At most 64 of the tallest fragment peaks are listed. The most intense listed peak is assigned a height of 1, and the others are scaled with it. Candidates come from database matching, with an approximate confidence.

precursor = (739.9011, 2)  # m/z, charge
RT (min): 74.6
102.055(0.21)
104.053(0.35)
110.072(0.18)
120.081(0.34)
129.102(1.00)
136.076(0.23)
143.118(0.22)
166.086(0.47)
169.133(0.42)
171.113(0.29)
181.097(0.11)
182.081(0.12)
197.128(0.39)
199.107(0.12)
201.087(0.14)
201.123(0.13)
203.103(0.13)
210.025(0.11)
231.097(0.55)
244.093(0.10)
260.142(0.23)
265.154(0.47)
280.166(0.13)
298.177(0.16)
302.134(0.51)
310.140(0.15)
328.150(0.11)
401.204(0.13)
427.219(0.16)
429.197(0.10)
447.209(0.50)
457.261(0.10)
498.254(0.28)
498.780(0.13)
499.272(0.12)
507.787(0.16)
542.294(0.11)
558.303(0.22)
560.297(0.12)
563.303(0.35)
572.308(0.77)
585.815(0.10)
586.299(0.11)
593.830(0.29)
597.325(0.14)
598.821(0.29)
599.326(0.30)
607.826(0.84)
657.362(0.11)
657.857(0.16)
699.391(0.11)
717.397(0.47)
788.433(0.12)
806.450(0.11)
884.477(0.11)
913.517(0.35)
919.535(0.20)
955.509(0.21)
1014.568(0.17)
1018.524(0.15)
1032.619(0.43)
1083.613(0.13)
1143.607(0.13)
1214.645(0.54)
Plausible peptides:
1. MKTKDLPVTEAVF - 0.98
Monoisotopic mass: 1477.7851 Da
Precursor mass error: +1.8 ppm
Bond coverage: 7 of 12
Taxon: Homo sapiens
Neutral mass: 1477.788 Da
Marked peaks: y1 = 166.086, y2 = 265.154, b2 = 260.142, b6 = 717.397, b8 = 913.517, b8++ = 457.261, b9 = 1014.568, b9++ = 507.787, b10 = 1143.607, b10++ = 572.308, b11 = 1214.645, b11++ = 607.826, b12++ = 657.362, b5-H2O = 586.299, b6-H2O = 699.391, b9-H2O++ = 498.780, b9-NH3++ = 499.272, b10-H2O++ = 563.303, b11-H2O++ = 598.821, AV-CO internal = 143.118, PV-CO internal = 169.133, AV internal = 171.113, PV internal = 197.128, EA internal = 201.087, VT internal = 201.123, TE-CO internal = 203.103, TE internal = 231.097, PVT-H2O internal = 280.166, PVT internal = 298.177, TEA internal = 302.134, VTEA internal = 401.204, PVTE internal = 427.219, PVTEA internal = 498.254, PVTEAV internal = 597.325, immonium E = 102.055, immonium M = 104.053, immonium F = 120.081, b11-H2O++ iso1 = 599.326

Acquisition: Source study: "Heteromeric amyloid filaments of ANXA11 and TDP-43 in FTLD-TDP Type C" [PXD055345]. Sample origin: Homo sapiens. Sarkosyl-insoluble filaments were extracted from cortex of individuals with FTLD-TDP Type C and analysed by chymotryptic peptide mass spectrometry. The aim was to identify the proteins that make up the filaments, including ANXA11 together with TDP-43. Runs are STAGE-tip peptide fractions from two individuals. Recorded for this sample: material: prefrontal cortex, sarkosyl-insoluble filament extract; clinical group: FTLD-TDP type C; extract: sarkosyl-insoluble, chymotrypsin digest; fraction: 3. Digestion of the proteins employed chymotrypsin. Instrument: Q Exactive Plus, HCD.